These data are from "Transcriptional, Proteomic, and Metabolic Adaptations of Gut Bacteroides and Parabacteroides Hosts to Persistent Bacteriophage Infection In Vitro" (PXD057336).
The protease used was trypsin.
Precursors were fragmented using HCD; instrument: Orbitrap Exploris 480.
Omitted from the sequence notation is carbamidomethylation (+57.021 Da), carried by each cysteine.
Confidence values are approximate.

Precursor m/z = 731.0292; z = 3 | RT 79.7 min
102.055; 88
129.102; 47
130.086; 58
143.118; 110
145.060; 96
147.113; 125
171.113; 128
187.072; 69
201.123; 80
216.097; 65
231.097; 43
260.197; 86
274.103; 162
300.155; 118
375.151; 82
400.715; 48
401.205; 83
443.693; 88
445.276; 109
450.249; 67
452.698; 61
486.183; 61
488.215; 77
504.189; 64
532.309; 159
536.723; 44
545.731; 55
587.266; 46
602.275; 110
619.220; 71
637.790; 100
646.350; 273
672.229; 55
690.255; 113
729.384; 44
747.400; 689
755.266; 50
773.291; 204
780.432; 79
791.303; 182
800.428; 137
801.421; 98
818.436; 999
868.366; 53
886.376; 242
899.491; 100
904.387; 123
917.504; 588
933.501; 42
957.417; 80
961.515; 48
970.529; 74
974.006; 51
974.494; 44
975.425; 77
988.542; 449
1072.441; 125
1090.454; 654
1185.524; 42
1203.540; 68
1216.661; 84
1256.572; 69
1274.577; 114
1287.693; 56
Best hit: SGETEDATIADIAVATNSGQIK, probability 99%
Modifications: none | Formula: C90H151N25O38 | Cleavages seen: 19 of 21 | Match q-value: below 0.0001 | Observed mass: 2190.066 Da | Residues whose order the peaks leave open: S1-G2, G19-Q20
Interpreted peaks:
818.436	y(8)
747.400	y(7)
1090.454	b(11)
917.504	y(9)
988.542	y(10)
646.350	y(6)
886.376	b(9)-H2O
773.291	b(8)-H2O
791.303	b(8)
274.103	b(3)
532.309	y(5)
800.428	y(8)-H2O
171.113	int AV
147.113	y(1)
1072.441	b(11)-H2O
904.387	b(9)
300.155	int IAD
1274.577	b(13)
690.255	b(7)
143.118	int AV-CO
445.276	y(4)
899.491	y(9)-H2O
145.060	b(2)
102.055	imm. E
260.197	y(2)
1216.661	y(12)
401.205	y(8)-NH3^2
375.151	b(4)
957.417	b(10)-H2O
975.425	b(10)
970.529	y(10)-H2O
619.220	b(6)
187.072	int GE
1256.572	b(13)-H2O
1203.540	b(12)
450.249	y(9)-H2O^2
216.097	int TN
504.189	b(5)
486.183	b(5)-H2O
130.086	y(1)-NH3
1287.693	y(13)
400.715	y(8)-H2O^2
129.102	y(1)-H2O
729.384	y(7)-H2O
231.097	int ET
1185.524	b(12)-H2O